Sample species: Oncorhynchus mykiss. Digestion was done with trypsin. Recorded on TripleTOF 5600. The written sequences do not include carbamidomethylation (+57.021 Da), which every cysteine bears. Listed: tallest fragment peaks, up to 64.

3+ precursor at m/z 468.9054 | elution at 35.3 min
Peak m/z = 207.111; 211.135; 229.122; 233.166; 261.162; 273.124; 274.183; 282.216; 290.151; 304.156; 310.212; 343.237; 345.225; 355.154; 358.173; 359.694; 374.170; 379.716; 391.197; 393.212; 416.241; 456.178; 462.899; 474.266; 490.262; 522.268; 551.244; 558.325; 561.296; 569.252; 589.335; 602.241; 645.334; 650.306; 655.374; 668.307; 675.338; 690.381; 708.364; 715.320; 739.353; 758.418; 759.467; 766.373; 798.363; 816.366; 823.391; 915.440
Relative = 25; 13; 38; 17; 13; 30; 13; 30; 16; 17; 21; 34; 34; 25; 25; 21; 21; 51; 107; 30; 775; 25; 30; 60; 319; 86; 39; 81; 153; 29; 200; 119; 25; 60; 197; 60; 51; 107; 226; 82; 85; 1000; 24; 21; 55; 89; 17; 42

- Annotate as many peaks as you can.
  290.151: y2, 391.197: y3, 490.262: y4, 589.335: y5, 690.381: y6, 645.334: y11 2+, 602.241: b5, 715.320: b6, 358.173: b6 2+, 816.366: b7, 915.440: b8, 273.124: y2-NH3, 374.170: y3-NH3, 456.178: b4-H2O, 798.363: b7-H2O, 462.899: parent-H2O 3+

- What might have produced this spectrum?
    DDKDQLTVVTDR 0.99